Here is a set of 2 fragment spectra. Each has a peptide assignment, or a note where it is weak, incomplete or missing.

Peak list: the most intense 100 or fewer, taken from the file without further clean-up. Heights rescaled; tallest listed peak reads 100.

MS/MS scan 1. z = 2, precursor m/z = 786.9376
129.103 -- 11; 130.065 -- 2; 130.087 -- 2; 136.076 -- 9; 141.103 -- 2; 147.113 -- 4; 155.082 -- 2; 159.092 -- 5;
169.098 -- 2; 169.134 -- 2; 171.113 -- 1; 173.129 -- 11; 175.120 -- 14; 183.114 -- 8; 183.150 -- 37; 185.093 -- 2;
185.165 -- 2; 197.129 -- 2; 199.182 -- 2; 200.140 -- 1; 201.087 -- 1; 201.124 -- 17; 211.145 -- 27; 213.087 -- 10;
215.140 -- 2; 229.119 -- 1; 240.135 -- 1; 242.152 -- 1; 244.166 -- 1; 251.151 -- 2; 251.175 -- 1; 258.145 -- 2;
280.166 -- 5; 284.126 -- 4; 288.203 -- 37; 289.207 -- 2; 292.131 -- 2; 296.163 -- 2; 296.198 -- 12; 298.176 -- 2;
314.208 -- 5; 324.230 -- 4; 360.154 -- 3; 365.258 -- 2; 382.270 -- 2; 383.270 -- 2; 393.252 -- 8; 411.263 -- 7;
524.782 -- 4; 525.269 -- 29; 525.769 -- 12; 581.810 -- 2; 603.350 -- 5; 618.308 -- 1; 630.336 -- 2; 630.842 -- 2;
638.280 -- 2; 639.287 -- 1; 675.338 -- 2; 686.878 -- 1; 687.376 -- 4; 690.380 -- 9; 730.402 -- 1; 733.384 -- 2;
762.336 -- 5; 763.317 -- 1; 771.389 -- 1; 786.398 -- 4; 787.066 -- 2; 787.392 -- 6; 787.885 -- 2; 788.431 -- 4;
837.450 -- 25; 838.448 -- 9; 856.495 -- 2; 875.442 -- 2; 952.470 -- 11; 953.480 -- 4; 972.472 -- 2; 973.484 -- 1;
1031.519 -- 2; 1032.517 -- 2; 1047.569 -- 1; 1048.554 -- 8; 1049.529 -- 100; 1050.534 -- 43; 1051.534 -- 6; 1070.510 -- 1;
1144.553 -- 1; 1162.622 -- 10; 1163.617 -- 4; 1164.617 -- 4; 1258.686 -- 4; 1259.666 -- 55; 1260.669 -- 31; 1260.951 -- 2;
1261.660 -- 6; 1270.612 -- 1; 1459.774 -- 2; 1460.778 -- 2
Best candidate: ISLPLPN(deam)FSSLN(deam)LR - 0.99
Formula: C72H117N17O22; Monoisotopic mass: 1571.8559 Da; Organism: Homo sapiens; Observed mass: 1571.861 Da; Order not fixed by the main ion series: S10-N12
Peak assignments: 173.129 = a2 | 175.120 = y1 | 183.114 = b2-H2O | 183.150 = internal LP-CO | 185.093 = internal PN(deam)-CO | 201.124 = b2 | 211.145 = internal LP | 213.087 = internal PN(deam) | 229.119 = internal LN(deam) | 280.166 = internal SLP-H2O | 288.203 = y2 | 289.207 = y2 isotope | 296.198 = b3-H2O | 298.176 = internal SLP | 314.208 = b3 | 324.230 = internal LPL | 360.154 = internal PN(deam)F | 393.252 = b4-H2O | 411.263 = b4 | 525.269 = y9(2+) | 525.769 = y9(2+) isotope | 581.810 = y10(2+) | 603.350 = y5 | 630.336 = y11(2+) | 630.842 = y11(2+) isotope | 686.878 = y12(2+) | 690.380 = y6 | 730.402 = y13(2+) | 837.450 = y7 | 838.448 = y7 isotope | 952.470 = y8 | 953.480 = y8 isotope | 1031.519 = y9-H2O | 1032.517 = y9-H2O isotope | 1049.529 = y9 | 1050.534 = y9 isotope | 1051.534 = y9 2nd isotope | 1162.622 = y10 | 1163.617 = y10 isotope | 1164.617 = y10 2nd isotope | 1259.666 = y11 | 1260.669 = y11 isotope | 1459.774 = y13 | 1460.778 = y13 isotope

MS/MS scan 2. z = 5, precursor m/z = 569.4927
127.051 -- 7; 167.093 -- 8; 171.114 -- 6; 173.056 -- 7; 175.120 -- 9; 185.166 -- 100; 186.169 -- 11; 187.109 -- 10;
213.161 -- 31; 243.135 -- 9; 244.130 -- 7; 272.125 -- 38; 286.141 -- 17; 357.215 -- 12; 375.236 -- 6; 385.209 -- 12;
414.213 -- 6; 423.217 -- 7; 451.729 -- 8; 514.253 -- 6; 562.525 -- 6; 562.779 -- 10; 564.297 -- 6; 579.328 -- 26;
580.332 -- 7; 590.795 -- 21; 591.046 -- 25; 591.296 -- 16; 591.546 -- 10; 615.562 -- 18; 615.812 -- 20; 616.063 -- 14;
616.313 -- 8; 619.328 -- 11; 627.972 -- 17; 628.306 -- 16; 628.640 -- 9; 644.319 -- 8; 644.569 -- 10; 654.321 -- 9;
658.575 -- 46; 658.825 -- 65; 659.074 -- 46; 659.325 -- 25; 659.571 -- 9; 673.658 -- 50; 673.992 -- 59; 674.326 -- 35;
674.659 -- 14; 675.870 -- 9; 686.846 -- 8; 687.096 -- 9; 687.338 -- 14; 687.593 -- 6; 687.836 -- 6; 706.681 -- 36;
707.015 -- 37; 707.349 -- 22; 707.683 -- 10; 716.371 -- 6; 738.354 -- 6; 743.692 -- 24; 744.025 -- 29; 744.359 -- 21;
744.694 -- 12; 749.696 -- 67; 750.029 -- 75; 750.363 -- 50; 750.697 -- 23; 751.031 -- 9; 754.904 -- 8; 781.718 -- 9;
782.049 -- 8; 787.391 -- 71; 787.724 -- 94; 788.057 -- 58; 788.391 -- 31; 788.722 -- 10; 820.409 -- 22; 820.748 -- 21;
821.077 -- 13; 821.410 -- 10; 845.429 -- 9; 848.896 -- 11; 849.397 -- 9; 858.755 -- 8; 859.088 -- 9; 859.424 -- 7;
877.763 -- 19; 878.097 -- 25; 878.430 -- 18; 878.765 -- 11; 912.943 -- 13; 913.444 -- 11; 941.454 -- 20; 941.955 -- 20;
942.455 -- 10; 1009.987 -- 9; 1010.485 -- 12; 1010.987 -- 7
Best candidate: VLGDVIEVHGKHEERQDEH(cam)GFISR - 0.30 / VLGDVIEVHGKH(cam)EERQDEHGFISR - 0.15 / VLGDVIEVHGKHE(cam)ERQDEHGFISR - 0.10 / VLGDVIEVHGKHEE(cam)RQDEHGFISR - 0.05 / another sequence or form - 0.40
The doubt is over which residue is modified.
Observed mass: 2842.427 Da
Peak assignments, assuming the first: 171.114 = internal LG | 173.056 = internal GD | 175.120 = y1 | 185.166 = a2 | 186.169 = a2 isotope | 213.161 = b2 | 243.135 = internal IE | 272.125 = internal GDV | 286.141 = internal LGD | 357.215 = a4 | 375.236 = y3 | 385.209 = b4 | 414.213 = internal ERQ | 451.729 = y7(2+) | 579.328 = y5 | 580.332 = y5 isotope | 627.972 = y15(3+) | 628.306 = y15(3+) isotope | 628.640 = y15(3+) 2nd isotope | 673.658 = y16(3+) | 673.992 = y16(3+) isotope | 674.326 = y16(3+) 2nd isotope | 674.659 = y16(3+) 3rd isotope | 706.681 = y17(3+) | 707.015 = y17(3+) isotope | 707.349 = y17(3+) 2nd isotope | 707.683 = y17(3+) 3rd isotope | 749.696 = y18(3+) | 750.029 = y18(3+) isotope | 750.363 = y18(3+) 2nd isotope | 750.697 = y18(3+) 3rd isotope | 787.391 = y19(3+) | 787.724 = y19(3+) isotope | 788.057 = y19(3+) 2nd isotope | 788.391 = y19(3+) 3rd isotope | 820.409 = y20(3+) | 820.748 = y20(3+) isotope | 821.077 = y20(3+) 2nd isotope | 821.410 = y20(3+) 3rd isotope | 848.896 = y13(2+) | 849.397 = y13(2+) isotope | 858.755 = y21(3+) | 859.088 = y21(3+) isotope | 859.424 = y21(3+) 2nd isotope | 877.763 = y22(3+) | 878.097 = y22(3+) isotope | 878.430 = y22(3+) 2nd isotope | 878.765 = y22(3+) 3rd isotope | 912.943 = y14(2+) | 913.444 = y14(2+) isotope | 941.454 = y15(2+) | 941.955 = y15(2+) isotope | 942.455 = y15(2+) 2nd isotope | 1009.987 = y16(2+) | 1010.485 = y16(2+) isotope | 1010.987 = y16(2+) 2nd isotope

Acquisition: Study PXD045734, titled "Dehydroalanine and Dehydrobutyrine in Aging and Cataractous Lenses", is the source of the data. The sample was taken from Homo sapiens. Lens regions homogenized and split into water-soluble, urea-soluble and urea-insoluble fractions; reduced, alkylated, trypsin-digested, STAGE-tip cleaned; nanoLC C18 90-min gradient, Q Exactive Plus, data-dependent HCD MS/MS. The digestion used trypsin. Fragmentation | HCD.